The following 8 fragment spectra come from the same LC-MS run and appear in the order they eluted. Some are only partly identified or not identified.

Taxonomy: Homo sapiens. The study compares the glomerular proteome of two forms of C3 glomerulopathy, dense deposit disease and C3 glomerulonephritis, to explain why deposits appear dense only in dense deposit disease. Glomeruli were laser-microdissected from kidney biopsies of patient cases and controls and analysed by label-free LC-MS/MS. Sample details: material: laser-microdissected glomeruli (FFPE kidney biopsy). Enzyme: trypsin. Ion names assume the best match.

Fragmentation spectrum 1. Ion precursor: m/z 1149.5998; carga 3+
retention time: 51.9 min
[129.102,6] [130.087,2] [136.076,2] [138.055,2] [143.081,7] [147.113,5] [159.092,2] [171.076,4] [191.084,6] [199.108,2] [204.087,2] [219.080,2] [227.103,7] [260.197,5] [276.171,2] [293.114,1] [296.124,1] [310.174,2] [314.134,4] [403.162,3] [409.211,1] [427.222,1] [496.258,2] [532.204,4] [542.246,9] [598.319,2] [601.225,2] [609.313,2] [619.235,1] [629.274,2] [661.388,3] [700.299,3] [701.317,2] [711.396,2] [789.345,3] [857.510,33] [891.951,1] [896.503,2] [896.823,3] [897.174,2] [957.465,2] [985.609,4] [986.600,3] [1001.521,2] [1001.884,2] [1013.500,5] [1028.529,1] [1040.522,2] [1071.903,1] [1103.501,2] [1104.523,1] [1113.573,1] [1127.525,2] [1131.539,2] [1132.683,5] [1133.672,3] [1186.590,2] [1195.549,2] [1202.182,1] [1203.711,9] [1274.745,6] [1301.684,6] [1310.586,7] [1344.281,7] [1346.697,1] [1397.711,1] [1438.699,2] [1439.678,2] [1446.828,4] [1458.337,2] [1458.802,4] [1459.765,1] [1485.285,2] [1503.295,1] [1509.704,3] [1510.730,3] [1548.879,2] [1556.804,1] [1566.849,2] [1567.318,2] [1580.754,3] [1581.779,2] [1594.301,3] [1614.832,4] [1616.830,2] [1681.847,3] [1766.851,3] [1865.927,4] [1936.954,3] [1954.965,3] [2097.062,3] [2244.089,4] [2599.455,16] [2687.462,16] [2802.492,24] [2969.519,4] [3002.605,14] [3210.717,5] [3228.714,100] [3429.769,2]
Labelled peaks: none made
Interpretation: not identified

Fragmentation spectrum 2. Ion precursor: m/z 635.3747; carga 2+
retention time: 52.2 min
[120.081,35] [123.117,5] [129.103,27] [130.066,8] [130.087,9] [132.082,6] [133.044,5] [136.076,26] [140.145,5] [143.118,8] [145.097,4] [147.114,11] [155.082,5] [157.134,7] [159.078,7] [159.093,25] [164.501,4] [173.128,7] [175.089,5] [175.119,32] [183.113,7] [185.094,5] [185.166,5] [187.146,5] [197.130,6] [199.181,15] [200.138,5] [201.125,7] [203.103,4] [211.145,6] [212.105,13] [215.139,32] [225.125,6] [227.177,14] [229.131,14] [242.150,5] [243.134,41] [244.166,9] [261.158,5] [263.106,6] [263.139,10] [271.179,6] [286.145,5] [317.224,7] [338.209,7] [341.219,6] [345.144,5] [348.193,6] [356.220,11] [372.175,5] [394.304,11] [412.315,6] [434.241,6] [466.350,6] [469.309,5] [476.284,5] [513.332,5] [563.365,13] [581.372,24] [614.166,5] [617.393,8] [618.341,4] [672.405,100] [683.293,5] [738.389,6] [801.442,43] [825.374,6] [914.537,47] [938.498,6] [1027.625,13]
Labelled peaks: 175.119 -> y1 +R; 476.284 -> y4 +TIS; 672.405 -> y6 +PV; 801.442 -> y7 +Q(deam); 914.537 -> y8 +L; 1027.625 -> y9 +L; 243.134 -> b2 +EL; 356.220 -> b3 +L; 469.309 -> b4 +L; 225.125 -> b2-H2O; 338.209 -> b3-H2O; 215.139 -> a2; 173.128 -> internal VT-CO; 183.113 -> internal VT-H2O; 197.130 -> internal PV; 199.181 -> internal LL-CO; 201.125 -> internal VT; 227.177 -> internal LL
Interpretation: ELLLQ(deam)PVTISR
How sure: 99%

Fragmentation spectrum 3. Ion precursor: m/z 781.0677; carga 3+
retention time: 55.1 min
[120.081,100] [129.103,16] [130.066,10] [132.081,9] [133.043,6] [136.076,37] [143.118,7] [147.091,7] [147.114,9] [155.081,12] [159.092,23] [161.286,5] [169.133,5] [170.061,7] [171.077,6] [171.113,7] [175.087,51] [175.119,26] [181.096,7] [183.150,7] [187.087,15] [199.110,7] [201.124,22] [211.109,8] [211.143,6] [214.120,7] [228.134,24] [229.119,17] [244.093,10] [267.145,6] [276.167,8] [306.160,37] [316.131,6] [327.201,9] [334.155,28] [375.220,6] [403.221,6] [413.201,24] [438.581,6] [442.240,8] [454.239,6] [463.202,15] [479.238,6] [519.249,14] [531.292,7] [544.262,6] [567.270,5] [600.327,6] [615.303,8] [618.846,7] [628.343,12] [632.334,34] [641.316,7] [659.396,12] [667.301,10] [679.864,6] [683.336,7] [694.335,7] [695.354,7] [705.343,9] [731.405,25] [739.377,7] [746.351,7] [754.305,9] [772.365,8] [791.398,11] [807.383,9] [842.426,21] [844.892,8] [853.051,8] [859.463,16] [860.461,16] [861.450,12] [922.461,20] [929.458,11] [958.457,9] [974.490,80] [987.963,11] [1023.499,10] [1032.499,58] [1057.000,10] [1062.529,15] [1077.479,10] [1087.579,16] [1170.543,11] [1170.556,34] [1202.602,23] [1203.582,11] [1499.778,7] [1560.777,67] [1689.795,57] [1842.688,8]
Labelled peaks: 175.119 -> y1 +R; 276.167 -> y2 +T; 519.249 -> y4 +NE; 632.334 -> y5 +L; 731.405 -> y6 +V; 859.463 -> y7 +Q; 974.490 -> y8 +N(deam); 1087.579 -> y9 +L; 1202.602 -> y10 +D; 1499.778 -> y13 +PTV; 228.134 -> b2 +LN; 327.201 -> b3 +V; 842.426 -> b8; 479.238 -> y8-NH3²⁺; 211.109 -> b2-NH3; 922.461 -> b9-NH3; 1023.499 -> b10-NH3; 413.201 -> internal PTVD; 641.316 -> internal PTVDLN(deam); 860.461 -> y7 13C
Interpretation: LNVEVDTAPTVDLN(deam)QVLNETR
How sure: 85%
Could also be: LNVEVDTAPTVDLNQ(deam)VLNETR, 15%
Too few site-determining ions to place the modification firmly.

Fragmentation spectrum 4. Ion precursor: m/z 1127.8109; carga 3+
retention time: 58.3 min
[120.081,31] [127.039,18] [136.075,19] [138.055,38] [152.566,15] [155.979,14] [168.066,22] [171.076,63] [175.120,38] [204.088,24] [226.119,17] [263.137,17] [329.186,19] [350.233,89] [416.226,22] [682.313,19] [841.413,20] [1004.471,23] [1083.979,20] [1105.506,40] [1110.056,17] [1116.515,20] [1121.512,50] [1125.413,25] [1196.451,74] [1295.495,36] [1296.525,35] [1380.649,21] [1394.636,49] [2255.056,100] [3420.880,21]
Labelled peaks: 175.120 -> y1 +R; 416.226 -> y4 +SGP; 1125.413 -> y9; 1196.451 -> y10 +A; 120.081 -> imm(F)
Interpretation: SFVEVNEEGTEAAAASSC(cam)FVVAEC(cam)C(cam)MESGPR isolated at M+1
How sure: 60%

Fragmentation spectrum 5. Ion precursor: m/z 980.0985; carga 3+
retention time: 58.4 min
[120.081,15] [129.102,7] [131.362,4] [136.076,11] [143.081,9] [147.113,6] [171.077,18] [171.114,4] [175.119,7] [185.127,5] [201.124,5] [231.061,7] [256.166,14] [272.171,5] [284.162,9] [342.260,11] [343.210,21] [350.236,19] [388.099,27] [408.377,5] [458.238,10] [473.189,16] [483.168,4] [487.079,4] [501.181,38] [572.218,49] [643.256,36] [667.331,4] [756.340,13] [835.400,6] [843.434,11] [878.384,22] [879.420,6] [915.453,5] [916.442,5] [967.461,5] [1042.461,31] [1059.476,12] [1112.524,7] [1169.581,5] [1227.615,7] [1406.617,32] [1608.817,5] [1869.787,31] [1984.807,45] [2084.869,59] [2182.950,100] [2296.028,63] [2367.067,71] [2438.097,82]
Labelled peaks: none made
Interpretation: no confident match

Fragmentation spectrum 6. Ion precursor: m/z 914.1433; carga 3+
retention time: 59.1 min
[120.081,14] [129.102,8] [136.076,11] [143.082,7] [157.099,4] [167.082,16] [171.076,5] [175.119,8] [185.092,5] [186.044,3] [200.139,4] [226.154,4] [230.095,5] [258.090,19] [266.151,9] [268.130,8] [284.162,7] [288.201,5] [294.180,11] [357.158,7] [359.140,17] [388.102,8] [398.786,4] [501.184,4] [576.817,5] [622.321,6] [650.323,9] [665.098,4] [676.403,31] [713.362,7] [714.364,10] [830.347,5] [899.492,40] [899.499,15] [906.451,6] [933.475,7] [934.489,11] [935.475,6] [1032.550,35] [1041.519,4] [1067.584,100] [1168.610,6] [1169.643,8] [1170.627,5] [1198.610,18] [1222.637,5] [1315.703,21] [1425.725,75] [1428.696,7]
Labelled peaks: 175.119 -> y1 +R; 288.201 -> y2 +I; 899.492 -> y8; 1067.584 -> y10 +PA; 1168.610 -> y11 +T; 1425.725 -> y13 +PC(cam); 713.362 -> y13²⁺; 284.162 -> b3 +VPS; 676.403 -> b7; 933.475 -> b9 +PC(cam); 1032.550 -> b10 +V; 1315.703 -> b13 +PSV; 266.151 -> b3-H2O; 1198.610 -> b12-H2O; 167.082 -> internal PS-H2O; 185.092 -> internal PS; 230.095 -> internal PC(cam)-CO; 258.090 -> internal PC(cam); 294.180 -> internal VPP; 357.158 -> internal VPC(cam); 359.140 -> internal PC(cam)T
Interpretation: VPSVPPVPC(cam)VPSVPC(cam)TPAPQVGTQ(deam)IR
How sure: 45%
Could also be: VPSVPPVPC(cam)VPSVPC(cam)TPAPQ(deam)VGTQIR, 40%
Too few site-determining ions to place the modification firmly.

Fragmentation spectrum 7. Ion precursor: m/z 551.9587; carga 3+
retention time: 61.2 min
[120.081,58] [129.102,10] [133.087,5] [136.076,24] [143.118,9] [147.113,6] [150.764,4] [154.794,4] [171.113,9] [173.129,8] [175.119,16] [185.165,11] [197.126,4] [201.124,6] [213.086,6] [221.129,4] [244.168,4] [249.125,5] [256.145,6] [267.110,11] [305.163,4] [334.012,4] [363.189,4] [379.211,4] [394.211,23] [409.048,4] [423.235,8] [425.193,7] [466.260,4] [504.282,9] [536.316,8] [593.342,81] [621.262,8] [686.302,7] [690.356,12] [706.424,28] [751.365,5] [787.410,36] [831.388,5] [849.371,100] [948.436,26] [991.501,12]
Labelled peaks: 175.119 -> y1 +R; 423.235 -> y3 +TF; 536.316 -> y4 +L; 593.342 -> y5 +G; 706.424 -> y6 +L; 621.262 -> b5; 849.371 -> b7 +LD; 425.193 -> b7²⁺; 948.436 -> b8 +V; 305.163 -> y2-NH3; 143.118 -> internal LG-CO; 171.113 -> internal LG; 221.129 -> internal TF-CO; 249.125 -> internal TF; 120.081 -> imm(F); 136.076 -> imm(Y)
Interpretation: YGREDLDVLGLTFR
How sure: 90%

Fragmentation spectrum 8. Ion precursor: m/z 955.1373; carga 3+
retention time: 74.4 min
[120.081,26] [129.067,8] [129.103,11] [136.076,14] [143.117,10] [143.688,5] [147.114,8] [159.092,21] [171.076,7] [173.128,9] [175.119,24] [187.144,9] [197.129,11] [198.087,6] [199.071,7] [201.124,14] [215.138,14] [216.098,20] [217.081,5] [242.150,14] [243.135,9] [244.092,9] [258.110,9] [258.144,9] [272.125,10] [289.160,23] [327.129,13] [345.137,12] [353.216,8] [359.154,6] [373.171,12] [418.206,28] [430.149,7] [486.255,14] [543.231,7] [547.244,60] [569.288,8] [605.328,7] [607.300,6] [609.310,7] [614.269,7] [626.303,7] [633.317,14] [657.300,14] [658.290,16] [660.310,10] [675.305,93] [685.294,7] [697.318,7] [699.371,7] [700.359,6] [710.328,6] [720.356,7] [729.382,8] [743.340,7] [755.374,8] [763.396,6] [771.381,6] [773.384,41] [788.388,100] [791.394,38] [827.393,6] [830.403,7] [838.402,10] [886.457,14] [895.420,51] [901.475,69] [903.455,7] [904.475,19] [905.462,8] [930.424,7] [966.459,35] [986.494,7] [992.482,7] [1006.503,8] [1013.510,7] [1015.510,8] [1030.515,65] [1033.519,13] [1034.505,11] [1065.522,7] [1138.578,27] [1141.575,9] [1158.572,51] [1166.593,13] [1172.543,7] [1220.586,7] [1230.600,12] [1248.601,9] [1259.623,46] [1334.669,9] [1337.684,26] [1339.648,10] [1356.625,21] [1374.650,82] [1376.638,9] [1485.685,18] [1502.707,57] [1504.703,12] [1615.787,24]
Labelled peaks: 175.119 -> y1 +R; 289.160 -> y2 +N; 418.206 -> y3 +E; 547.244 -> y4 +E; 675.305 -> y5 +Q; 788.388 -> y6 +L; 901.475 -> y7 +L; 1030.515 -> y8 +E; 1158.572 -> y9 +Q; 1259.623 -> y10 +T; 1374.650 -> y11 +D; 1502.707 -> y12 +Q; 1615.787 -> y13 +L; 215.138 -> b2 +LT; 486.255 -> b4 +K(fo)D; 633.317 -> b5 +F; 720.356 -> b6 +S; 791.394 -> b7 +A; 904.475 -> b8 +L; 1033.519 -> b9 +E; 1248.601 -> b11 +SQ; 657.300 -> y5-H2O; 1356.625 -> y11-H2O; 1485.685 -> y12-NH3; 743.340 -> y12-NH3²⁺; 197.129 -> b2-H2O; 353.216 -> b3-H2O; 773.384 -> b7-H2O; 886.457 -> b8-H2O; 1015.510 -> b9-H2O; 1230.600 -> b11-H2O; 187.144 -> a2; 605.328 -> a5; 763.396 -> a7; 198.087 -> internal SQ-H2O; 199.071 -> internal ES-H2O; 216.098 -> internal SQ; 217.081 -> internal ES; 242.150 -> internal QL; 243.135 -> internal LE; 244.092 -> internal QD; 258.110 -> internal QE; 258.144 -> internal TK(fo); 272.125 -> internal K(fo)D; 327.129 -> internal ESQ-H2O; 345.137 -> internal ESQ; 359.154 -> internal TQE; 373.171 -> internal TK(fo)D; 120.081 -> imm(F)
Interpretation: LTK(fo)DFSALESQLQDTQELLQEENR
How sure: 90%